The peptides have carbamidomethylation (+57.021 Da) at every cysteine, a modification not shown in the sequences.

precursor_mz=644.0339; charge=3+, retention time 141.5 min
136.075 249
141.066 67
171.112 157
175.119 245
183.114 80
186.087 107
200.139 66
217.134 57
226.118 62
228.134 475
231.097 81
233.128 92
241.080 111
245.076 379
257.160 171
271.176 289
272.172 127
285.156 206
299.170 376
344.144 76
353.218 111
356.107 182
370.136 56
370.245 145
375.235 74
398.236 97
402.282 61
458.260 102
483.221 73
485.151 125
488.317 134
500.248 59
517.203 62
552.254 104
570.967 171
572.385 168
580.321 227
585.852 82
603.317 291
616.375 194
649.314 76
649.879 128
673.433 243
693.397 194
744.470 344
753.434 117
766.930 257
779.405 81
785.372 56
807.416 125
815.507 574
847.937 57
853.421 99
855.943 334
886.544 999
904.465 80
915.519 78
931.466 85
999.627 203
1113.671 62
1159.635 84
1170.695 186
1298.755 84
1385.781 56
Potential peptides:
1. LGGAVFSGAGNIAAATGLVKR [0.99]
PTMs: none | Monoisotopic mass: 1929.0796 Da | Error: +0.1 ppm | Bond coverage: 16 of 20 | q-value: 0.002 | Neutral mass: 1929.080 Da | Cleavage: one end was not made by the enzyme | Residues whose order the peaks leave open: L1-G2, G8-A9, G17-L18, V19-K20
Peak assignments: 171.112 b2 | 175.119 y1 | 186.087 internal GGA | 200.139 a3 | 228.134 b3 | 271.176 a4 | 285.156 internal GNI | 299.170 b4 | 370.245 a5 | 398.236 b5 | 402.282 y3 | 572.385 y5 | 585.852 y12^2+ | 649.879 y14^2+ | 673.433 y6 | 693.397 y15^2+ | 744.470 y7 | 766.930 y16^2+ | 815.507 y8 | 886.544 y9 | 931.466 b11 | 999.627 y10 | 1113.671 y11 | 1170.695 y12 | 1298.755 y14 | 1385.781 y15

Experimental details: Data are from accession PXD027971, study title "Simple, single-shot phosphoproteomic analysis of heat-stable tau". Species in the dataset: Macaca mulatta and Rattus norvegicus. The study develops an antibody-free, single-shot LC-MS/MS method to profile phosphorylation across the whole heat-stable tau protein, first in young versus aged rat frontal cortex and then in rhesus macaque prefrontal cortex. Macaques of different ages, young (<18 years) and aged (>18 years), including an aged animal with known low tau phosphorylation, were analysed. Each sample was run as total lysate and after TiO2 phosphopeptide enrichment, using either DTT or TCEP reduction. Experimental condition: material: dorsolateral prefrontal cortex; time: 25.3 years of age; age group: aged; extract: heat-stable fraction, total lysate (unenriched). The enzyme used for digestion was trypsin. These spectra were measured on Q Exactive.